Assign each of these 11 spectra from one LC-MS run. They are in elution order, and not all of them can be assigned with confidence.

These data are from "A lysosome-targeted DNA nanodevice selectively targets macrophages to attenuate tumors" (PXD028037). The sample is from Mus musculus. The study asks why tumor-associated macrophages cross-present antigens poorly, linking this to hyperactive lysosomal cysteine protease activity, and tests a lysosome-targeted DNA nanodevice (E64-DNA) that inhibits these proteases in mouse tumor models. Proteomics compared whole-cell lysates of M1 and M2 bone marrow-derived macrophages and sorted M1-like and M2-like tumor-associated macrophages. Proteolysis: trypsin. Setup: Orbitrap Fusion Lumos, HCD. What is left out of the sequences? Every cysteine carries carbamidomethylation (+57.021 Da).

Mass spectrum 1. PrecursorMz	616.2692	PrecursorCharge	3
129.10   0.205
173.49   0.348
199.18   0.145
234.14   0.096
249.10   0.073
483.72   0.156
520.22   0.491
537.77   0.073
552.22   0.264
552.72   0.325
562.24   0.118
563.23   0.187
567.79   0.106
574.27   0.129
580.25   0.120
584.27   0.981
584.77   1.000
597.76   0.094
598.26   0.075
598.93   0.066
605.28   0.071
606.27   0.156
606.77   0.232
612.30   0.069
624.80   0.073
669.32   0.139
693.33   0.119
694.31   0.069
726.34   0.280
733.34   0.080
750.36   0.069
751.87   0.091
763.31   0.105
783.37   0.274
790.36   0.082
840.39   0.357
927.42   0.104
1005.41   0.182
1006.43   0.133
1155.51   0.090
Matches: no reliable match
Several fragments fit a peptide of similar m/z: QHGEQLGGGGSGGGGYNTSK (3+, m/z 616.61): 234.14 is y(2); 580.25 is b(5); 612.30 is y(5); 669.32 is y(6); 693.33 is b(6); 726.34 is y(7); 783.37 is y(8); 840.39 is y(9); 927.42 is y(10)

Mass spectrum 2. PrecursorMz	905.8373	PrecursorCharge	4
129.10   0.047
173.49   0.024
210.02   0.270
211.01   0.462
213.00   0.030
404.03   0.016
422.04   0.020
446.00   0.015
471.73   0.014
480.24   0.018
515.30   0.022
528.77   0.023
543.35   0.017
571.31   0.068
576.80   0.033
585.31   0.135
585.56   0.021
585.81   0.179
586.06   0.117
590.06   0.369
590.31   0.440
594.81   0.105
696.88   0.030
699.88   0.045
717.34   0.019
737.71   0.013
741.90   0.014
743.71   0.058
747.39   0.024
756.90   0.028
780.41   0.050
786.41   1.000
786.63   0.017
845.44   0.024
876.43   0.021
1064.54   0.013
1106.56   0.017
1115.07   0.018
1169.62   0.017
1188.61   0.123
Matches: not identified

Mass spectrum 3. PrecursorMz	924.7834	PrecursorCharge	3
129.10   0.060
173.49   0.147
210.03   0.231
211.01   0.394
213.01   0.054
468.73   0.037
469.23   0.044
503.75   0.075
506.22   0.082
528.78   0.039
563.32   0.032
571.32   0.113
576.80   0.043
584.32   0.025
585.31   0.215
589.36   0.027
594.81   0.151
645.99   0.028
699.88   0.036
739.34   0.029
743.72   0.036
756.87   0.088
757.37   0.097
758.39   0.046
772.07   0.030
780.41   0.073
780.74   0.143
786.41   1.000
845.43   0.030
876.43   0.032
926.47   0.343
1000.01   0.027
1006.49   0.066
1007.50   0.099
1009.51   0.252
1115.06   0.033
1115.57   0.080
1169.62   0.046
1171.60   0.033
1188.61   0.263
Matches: no peptide assigned

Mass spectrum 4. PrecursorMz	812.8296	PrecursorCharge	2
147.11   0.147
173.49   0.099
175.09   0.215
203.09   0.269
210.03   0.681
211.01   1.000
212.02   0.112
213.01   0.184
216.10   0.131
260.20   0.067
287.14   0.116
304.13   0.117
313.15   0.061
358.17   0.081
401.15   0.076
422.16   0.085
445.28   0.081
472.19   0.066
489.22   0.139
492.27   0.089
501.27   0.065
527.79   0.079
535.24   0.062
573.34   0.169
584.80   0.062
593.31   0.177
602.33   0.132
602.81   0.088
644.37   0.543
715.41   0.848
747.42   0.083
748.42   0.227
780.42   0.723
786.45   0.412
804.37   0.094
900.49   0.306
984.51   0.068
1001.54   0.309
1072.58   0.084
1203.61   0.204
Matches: no confident match

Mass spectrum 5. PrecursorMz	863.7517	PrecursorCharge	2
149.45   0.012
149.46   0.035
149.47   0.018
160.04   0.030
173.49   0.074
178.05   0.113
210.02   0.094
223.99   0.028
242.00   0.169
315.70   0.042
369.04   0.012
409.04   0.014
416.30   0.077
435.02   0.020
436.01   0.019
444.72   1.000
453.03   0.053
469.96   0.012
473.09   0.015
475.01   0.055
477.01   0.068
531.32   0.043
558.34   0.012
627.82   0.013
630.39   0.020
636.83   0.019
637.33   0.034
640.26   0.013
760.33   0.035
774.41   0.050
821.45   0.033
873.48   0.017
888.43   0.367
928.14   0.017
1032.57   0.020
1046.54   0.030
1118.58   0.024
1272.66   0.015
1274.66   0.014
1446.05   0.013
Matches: not identified

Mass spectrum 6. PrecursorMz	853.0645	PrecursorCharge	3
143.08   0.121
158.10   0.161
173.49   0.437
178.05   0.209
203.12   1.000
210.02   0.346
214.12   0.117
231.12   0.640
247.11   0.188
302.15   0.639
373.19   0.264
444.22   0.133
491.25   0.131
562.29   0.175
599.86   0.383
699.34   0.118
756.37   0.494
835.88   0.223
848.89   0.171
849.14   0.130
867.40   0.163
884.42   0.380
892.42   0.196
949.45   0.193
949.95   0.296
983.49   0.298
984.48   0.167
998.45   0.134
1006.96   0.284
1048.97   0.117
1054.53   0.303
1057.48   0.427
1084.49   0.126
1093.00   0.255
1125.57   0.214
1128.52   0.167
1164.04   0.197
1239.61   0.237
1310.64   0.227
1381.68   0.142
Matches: none found

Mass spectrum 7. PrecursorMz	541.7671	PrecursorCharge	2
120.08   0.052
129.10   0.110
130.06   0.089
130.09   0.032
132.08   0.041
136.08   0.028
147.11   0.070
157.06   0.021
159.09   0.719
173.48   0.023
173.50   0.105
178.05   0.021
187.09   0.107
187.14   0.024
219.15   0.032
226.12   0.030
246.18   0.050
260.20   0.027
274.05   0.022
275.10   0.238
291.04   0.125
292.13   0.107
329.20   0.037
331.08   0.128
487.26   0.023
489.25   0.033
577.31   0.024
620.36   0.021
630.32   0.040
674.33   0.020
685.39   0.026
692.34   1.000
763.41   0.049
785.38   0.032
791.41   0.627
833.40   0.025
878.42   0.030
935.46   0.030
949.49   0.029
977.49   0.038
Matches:
  GRYSLDVWS (toss-up)
Peak assignments: 292.13 is y(2); 577.31 is b(5); 692.34 is b(6); 791.41 is b(7); 977.49 is b(8); 489.25 is b(8) 2+; 674.33 is b(6)-H2O; 763.41 is a(7); 949.49 is a(8); 136.08 is imm. Y; 159.09 is imm. W

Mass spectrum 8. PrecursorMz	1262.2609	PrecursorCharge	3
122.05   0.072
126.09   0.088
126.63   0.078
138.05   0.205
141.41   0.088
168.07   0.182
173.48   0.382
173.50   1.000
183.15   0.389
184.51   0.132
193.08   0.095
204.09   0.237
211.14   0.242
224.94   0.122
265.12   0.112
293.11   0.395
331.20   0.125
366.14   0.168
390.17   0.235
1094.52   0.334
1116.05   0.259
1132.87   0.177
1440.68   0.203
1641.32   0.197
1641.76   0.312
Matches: not identified

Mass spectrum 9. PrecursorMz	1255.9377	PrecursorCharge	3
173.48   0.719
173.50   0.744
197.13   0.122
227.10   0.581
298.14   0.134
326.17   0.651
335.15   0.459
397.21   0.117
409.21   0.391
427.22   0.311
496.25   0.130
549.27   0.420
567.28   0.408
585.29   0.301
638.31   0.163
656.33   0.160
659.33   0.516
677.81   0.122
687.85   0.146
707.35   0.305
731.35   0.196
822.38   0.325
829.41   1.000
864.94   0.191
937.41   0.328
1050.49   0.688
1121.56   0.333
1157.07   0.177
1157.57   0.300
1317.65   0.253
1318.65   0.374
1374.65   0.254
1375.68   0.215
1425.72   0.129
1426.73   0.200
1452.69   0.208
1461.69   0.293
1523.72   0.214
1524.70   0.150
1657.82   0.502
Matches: none found

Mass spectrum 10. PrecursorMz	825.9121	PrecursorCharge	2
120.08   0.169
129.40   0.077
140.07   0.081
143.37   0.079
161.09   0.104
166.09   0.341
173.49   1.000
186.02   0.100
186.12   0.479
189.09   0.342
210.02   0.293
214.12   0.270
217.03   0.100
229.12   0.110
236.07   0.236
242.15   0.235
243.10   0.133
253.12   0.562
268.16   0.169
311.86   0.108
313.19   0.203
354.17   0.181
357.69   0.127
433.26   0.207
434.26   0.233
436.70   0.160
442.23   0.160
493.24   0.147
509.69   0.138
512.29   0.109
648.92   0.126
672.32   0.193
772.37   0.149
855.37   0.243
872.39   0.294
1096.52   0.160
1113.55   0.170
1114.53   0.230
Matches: no peptide assigned

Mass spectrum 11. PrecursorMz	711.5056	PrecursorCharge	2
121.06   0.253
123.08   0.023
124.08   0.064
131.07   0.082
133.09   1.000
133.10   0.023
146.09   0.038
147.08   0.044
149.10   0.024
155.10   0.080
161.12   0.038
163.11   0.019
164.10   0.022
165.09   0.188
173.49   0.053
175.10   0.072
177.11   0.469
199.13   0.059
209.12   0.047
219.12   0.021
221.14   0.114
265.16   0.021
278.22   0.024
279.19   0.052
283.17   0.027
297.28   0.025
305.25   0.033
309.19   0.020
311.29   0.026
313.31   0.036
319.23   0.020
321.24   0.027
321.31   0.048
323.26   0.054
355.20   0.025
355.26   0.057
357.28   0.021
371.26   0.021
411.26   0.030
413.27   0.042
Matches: none found